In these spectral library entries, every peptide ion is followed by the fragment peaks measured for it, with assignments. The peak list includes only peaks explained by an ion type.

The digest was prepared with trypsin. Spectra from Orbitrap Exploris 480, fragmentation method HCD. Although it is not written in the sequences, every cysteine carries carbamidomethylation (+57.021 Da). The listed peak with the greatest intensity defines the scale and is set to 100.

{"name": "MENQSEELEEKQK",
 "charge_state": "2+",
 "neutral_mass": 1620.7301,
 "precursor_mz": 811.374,
 "ions": [[101.071, 9, "imm Q"], [102.055, 9, "imm E"], [104.053, 38, "imm M"], [129.102, 32, "y1-H2O"], [130.086, 10, "y1-NH3"], [147.113, 26, "y1"], [233.095, 44, "a2"], [243.108, 31, "internal-NQ"], [257.161, 12, "y2-H2O"], [258.144, 19, "y2-NH3"], [261.090, 61, "b2"], [275.171, 25, "y2"], [375.133, 29, "b3"], [403.267, 29, "y3"], [503.192, 22, "b4"], [532.309, 34, "y4"], [590.223, 11, "b5"], [615.307, 6, "y10-H2O^2"], [615.799, 11, "y10-NH3^2"], [624.309, 7, "y10^2"], [643.345, 6, "y5-H2O"], [661.353, 29, "y5"], [672.331, 5, "y11-H2O^2"], [672.821, 17, "y11-NH3^2"], [681.331, 69, "y11^2"], [701.255, 6, "b6-H2O"], [719.265, 6, "b6"], [736.847, 10, "y12-H2O^2"], [737.345, 16, "y12-NH3^2"], [745.853, 21, "y12^2"], [746.354, 22, "y12^2 isotope"], [774.436, 31, "y6"], [802.367, 19, "precursor-H2O^2"], [802.861, 50, "precursor-NH3^2"], [831.287, 5, "b7-NH3"], [848.311, 7, "b7"], [885.469, 7, "y7-H2O"], [903.478, 36, "y7"], [961.391, 6, "b8"], [1014.505, 7, "y8-H2O"], [1032.522, 42, "y8"], [1090.438, 6, "b9"], [1101.541, 9, "y9-H2O"], [1119.554, 100, "y9"], [1219.483, 5, "b10"], [1230.590, 14, "y10-NH3"], [1247.613, 21, "y10"], [1344.632, 9, "y11-NH3"], [1361.658, 31, "y11"], [1475.641, 8, "b12"]]}
Confidence in the match: confident, 99%